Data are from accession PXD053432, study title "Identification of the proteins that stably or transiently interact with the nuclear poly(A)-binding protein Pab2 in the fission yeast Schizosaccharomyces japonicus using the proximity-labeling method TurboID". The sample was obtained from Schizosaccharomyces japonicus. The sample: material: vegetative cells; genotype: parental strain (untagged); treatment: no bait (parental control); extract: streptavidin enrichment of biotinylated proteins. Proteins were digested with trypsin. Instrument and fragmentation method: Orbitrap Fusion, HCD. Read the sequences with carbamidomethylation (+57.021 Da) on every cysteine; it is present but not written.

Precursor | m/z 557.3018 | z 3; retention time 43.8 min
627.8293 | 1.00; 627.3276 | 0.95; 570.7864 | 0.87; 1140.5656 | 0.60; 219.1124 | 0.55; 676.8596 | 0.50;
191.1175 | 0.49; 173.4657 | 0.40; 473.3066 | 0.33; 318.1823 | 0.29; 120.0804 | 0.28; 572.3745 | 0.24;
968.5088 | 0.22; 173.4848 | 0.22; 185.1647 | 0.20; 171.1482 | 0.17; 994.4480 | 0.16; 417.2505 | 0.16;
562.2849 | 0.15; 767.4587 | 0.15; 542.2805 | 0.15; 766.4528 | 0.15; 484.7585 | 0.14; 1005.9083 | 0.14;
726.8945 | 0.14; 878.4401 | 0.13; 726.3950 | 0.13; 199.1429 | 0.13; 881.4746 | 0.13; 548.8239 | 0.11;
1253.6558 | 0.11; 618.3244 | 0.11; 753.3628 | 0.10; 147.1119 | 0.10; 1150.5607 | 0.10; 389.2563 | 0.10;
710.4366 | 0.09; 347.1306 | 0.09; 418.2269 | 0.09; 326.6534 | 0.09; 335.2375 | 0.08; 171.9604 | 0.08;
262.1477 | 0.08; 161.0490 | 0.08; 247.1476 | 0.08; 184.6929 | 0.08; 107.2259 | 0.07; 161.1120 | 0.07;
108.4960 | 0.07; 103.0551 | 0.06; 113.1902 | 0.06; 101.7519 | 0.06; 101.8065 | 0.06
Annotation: 147.1119 [y1], 473.3066 [y5], 572.3745 [y6], 766.4528 [y8], 881.4746 [y9], 968.5088 [y10], 484.7585 [y10++], 542.2805 [y11++], 1140.5656 [y12], 570.7864 [y12++], 1253.6558 [y13], 627.3276 [y13++], 676.8596 [y14++], 726.3950 [y15++], 219.1124 [b2], 318.1823 [b3], 417.2505 [b4], 618.3244 [y13-H2O++], 191.1175 [a2], 389.2563 [a4], 171.1482 [VV-CO internal], 199.1429 [VV internal], 120.0804 [F immonium], 627.8293 [y13++ isotope], 726.8945 [y15++ isotope]
Assignment: AFVVIGDSDGHVGLGVK - 99%
PTMs: none; Chemical formula: C75H120N20O23; Calculated monoisotopic mass: 1668.8835 Da; Precursor mass error: +0.0 ppm; Backbone bonds with an ion: 11 of 16; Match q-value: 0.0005; Source protein: Small ribosomal subunit protein uS5 (rps2, B6K6X5)